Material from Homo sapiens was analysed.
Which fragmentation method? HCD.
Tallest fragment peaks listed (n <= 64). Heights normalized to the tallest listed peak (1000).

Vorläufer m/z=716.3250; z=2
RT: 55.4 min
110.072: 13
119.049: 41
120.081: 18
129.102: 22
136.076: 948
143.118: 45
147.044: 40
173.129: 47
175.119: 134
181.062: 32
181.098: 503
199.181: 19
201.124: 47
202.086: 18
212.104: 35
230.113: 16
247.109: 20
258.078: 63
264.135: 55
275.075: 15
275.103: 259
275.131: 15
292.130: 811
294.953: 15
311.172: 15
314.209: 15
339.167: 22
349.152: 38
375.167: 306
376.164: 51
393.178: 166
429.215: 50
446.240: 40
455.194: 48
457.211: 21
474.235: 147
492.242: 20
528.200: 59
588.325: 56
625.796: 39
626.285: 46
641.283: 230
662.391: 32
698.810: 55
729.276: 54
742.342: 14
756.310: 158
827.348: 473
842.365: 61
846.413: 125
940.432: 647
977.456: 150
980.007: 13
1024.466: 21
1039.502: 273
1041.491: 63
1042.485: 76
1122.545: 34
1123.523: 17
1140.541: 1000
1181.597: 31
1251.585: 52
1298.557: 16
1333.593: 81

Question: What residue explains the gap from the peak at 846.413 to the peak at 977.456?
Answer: Gap: 131.043 | Match: methionine (M) | Residue mass: 131.040

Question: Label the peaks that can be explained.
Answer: y1 +R 175.119, y4 +IYH 588.325, y6 +EE 846.413, y7 +M 977.456, b2 +YQ 292.130, b3 +Y 455.194, y9-NH3++ 626.285, b2-NH3 275.103, a2 264.135, H immonium 110.072, Y immonium 136.076

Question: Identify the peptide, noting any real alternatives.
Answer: YQYMEEIYHR - high, 98%